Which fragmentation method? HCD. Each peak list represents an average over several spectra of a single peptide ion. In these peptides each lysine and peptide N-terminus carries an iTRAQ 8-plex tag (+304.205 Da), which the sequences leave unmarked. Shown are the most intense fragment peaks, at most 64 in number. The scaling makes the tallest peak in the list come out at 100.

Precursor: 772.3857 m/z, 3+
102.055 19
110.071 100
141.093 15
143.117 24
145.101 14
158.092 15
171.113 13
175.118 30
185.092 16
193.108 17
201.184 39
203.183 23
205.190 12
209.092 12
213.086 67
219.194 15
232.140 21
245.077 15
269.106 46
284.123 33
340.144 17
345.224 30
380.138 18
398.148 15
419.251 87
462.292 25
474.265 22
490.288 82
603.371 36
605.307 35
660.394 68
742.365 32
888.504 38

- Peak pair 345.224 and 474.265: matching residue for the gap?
  Gap: 129.041 | Match: glutamate (E) | Residue mass: 129.043

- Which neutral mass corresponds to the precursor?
  The calculation (m/z − 1.00728) × 3 returns 2314.135 Da.

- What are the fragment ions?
  - y1, 175.118
- y2, 232.140
- y3, 345.224
- y4, 474.265
- y5, 605.307
- y6, 742.365
- b1, 419.251
- b2, 490.288
- b3, 603.371
- b4, 660.394
- b6, 888.504
- y1-NH3, 158.092
- a2, 462.292
- int(LG-CO), 143.117
- int(LG), 171.113
- int(PD-CO), 185.092
- int(PD), 213.086
- int(DE), 245.077
- int(MH), 269.106
- int(PDA), 284.123
- int(AMH), 340.144
- int(HME-H2O), 380.138
- int(HME), 398.148
- imm E, 102.055
- imm H, 110.071

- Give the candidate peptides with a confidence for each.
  {"NALGIDEPDAAAMHMEIGR": "99%"}

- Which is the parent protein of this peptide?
  Protein TIC110, chloroplastic (TIC110, Q8LPR9), residues 221 to 239.

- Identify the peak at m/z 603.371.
  The peak at m/z 603.371 is b3: the first 3 residues (NAL), charge 1+.

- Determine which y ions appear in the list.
  y1, y2, y3, y4, y5 and y6.

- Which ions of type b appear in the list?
  b1, b2, b3, b4 and b6.